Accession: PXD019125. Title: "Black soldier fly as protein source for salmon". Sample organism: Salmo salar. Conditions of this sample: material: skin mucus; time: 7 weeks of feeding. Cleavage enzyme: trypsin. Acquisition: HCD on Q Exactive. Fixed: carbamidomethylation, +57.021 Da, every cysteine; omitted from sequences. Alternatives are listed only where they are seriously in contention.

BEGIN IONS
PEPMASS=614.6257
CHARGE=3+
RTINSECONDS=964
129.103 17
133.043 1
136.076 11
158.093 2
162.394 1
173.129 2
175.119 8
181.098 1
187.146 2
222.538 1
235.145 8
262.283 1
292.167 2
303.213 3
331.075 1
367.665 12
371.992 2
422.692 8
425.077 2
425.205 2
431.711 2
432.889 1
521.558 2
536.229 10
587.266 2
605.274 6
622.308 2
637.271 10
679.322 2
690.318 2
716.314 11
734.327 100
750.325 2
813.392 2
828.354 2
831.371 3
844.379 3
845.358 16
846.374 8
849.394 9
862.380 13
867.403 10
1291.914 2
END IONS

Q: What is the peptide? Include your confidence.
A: VYKACGSTIQPTCNSR
Confidence: 99%
Other contenders: nothing close

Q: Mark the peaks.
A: y6 = 734.327, y7-NH3 = 845.358, y7 = 862.380, y6^2 = 367.665, imm Y = 136.076, y6-H2O = 716.314, y5 = 637.271, y4 = 536.229, b8 = 867.403, b8-H2O = 849.394, a2 = 235.145, y7-H2O^2 = 422.692, y1 = 175.119, b5-NH3 = 605.274, y7-H2O = 844.379, b5 = 622.308, b6 = 679.322, b8-H2O^2 = 425.205, int(YK) = 292.167, y1-NH3 = 158.093, imm C(cam) = 133.043